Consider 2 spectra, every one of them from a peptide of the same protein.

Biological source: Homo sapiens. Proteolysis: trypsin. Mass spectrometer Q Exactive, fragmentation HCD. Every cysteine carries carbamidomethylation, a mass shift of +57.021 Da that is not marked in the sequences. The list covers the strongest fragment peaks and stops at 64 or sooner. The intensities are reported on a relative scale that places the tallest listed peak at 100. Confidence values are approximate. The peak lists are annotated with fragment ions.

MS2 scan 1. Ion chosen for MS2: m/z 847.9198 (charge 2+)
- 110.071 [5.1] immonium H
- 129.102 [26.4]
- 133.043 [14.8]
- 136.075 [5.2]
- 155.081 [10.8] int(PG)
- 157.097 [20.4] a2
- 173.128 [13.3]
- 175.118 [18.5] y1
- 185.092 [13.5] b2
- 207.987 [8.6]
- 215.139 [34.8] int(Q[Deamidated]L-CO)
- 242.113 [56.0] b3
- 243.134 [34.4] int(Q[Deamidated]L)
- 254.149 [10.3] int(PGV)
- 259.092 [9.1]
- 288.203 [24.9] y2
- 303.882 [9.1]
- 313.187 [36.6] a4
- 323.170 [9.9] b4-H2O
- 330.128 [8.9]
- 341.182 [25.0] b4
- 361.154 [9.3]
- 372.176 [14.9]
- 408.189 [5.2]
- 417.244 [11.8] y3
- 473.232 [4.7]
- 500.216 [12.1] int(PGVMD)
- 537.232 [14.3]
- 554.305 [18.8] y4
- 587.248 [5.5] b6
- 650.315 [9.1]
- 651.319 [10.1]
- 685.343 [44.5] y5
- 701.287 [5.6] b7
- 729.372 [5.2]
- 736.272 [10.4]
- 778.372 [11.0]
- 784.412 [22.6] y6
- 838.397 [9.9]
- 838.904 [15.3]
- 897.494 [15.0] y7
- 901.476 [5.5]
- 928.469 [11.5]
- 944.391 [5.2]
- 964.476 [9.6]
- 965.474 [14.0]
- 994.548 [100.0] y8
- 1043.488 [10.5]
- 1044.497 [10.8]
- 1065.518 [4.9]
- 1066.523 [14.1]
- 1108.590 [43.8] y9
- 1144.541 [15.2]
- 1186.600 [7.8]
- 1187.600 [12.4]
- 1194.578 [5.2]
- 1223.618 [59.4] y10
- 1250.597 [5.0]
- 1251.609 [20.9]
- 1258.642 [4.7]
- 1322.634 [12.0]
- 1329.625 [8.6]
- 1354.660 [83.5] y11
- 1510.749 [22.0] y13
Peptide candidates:
#1 SPGVMDNPLVMHQ[Deamidated]LR (confidence 99%)

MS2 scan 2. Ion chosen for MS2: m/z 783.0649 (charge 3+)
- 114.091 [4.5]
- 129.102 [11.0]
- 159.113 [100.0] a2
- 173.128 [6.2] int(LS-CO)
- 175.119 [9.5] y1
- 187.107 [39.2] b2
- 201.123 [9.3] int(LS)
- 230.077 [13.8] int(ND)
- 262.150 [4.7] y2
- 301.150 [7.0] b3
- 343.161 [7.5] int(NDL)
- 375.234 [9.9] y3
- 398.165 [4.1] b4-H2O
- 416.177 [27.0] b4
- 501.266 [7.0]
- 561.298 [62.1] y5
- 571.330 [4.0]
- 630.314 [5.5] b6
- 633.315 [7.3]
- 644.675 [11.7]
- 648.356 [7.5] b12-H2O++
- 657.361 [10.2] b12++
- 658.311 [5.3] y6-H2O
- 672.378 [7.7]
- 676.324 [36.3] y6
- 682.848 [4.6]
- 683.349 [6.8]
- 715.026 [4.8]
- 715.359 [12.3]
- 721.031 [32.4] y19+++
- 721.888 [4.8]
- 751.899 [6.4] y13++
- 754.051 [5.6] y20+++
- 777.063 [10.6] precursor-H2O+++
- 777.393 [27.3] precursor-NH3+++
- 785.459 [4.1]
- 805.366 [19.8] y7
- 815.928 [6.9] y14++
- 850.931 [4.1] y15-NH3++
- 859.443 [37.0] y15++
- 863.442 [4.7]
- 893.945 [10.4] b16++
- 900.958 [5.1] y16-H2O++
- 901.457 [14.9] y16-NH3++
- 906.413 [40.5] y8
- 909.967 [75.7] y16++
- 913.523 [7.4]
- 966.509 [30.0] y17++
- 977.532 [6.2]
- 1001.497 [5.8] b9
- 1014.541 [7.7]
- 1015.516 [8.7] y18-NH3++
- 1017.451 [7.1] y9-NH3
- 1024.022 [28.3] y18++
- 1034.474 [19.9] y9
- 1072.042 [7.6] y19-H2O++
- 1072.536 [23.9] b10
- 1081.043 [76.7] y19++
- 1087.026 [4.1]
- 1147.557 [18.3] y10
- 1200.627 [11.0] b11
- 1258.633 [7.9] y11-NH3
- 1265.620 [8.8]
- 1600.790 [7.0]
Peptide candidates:
#1 SVNDLTSQRAKLQTEN[Deamidated]GELSR (confidence 99%)

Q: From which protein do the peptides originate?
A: Myosin-7 (MYH7, P12883).